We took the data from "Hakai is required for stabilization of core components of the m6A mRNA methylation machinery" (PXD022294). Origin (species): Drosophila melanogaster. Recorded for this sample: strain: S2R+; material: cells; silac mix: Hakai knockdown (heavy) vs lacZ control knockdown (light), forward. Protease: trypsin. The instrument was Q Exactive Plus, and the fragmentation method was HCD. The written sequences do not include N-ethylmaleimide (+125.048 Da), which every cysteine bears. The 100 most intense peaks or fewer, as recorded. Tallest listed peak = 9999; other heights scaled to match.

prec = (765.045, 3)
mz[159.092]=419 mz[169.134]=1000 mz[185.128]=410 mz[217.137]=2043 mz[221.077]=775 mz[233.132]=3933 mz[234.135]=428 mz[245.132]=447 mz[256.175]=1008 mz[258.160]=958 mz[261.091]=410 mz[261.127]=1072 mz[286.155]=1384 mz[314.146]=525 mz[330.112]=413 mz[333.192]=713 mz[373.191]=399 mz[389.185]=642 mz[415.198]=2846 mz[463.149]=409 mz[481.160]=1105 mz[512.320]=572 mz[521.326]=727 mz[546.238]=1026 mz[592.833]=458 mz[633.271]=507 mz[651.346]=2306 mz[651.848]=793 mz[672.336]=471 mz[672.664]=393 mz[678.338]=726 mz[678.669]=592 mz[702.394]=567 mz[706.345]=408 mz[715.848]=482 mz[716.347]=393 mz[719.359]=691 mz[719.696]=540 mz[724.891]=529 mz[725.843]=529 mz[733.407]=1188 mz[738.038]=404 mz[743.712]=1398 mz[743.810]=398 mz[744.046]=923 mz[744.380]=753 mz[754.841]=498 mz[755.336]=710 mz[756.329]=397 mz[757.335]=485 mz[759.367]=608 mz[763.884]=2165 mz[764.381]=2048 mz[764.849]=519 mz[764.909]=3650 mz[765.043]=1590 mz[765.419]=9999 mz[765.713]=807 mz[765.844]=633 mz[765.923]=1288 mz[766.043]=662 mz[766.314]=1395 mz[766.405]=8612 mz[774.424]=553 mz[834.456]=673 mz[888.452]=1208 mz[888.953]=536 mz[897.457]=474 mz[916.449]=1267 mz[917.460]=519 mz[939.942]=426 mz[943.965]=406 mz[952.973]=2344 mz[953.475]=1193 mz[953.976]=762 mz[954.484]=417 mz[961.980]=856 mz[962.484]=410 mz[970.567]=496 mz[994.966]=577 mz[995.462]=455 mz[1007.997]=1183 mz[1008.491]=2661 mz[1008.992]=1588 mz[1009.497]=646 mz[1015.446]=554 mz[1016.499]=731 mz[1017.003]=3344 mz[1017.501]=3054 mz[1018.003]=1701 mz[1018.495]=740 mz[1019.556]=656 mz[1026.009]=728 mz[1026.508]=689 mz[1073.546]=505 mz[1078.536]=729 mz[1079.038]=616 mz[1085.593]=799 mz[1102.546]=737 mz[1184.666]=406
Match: M(ox)IQECVTYVDK(+8)TPDK(+8)ETK(+8) (prob. 0.99)
Chemical formula: C79[13C]18H157N17[15N]6O35S2
Share of listed intensity explained: 37%
Backbone bonds with an ion: 13 of 17
From protein: GH11341p (Rpn5, Q9V3Z4)
Taxon: Drosophila melanogaster
Stretches of unproven order: T7-Y8, P13-D14, K15-E16, T17-K18
Peak identities: [(256.175, "y2"), (521.326, "y4"), (733.407, "y6"), (834.456, "y7"), (970.567, "y8"), (1085.593, "y9"), (1184.666, "y10"), (592.833, "y10^2+"), (724.891, "y12^2+"), (774.424, "y13^2+"), (888.452, "y14^2+"), (952.973, "y15^2+"), (1017.003, "y16^2+"), (678.338, "y16^3+"), (1073.546, "y17^2+"), (261.127, "b2"), (389.185, "b3"), (943.965, "y15-18^2+"), (1007.997, "y16-18^2+"), (1008.491, "y16-17^2+"), (233.132, "a2"), (743.712, "precursor-64^3+"), (759.367, "precursor-17^3+"), (765.043, "precursor^3+"), (234.135, "a2 M+1"), (678.669, "y16^3+ M+1"), (744.046, "precursor-64^3+ M+1"), (744.380, "precursor-64^3+ M+2"), (888.953, "y14^2+ M+1"), (953.475, "y15^2+ M+1"), (953.976, "y15^2+ M+2"), (954.484, "y15^2+ M+3"), (1008.992, "y16-17^2+ M+1"), (1009.497, "y16-17^2+ M+2"), (1017.501, "y16^2+ M+1"), (1018.003, "y16^2+ M+2")]